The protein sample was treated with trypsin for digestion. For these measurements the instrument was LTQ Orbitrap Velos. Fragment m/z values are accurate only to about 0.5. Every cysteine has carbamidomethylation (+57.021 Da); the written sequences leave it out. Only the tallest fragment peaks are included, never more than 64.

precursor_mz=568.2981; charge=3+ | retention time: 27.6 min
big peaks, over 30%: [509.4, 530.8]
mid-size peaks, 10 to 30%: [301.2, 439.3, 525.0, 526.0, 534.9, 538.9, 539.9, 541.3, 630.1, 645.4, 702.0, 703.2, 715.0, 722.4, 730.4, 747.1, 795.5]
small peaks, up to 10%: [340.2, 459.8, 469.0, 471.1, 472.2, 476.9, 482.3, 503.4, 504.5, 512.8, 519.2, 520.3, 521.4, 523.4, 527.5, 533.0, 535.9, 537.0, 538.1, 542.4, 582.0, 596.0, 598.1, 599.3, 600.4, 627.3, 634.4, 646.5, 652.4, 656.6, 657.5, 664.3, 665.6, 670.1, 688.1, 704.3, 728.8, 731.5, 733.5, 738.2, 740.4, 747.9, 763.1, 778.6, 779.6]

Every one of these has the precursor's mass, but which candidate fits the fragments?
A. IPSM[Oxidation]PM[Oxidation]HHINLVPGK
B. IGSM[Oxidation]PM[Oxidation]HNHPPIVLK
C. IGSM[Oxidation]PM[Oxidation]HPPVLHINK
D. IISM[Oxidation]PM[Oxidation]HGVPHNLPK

A - IPSM[Oxidation]PM[Oxidation]HHINLVPGK.

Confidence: 99%
Fragment annotation: 301.2 y3+, 439.3 y8++, 530.8 y14+++, 538.9 b9++, 627.3 y6+, 630.1 y11++, 652.4 b11++, 702.0 b12++, 740.4 y7+, 747.1 y13++, 795.5 y14++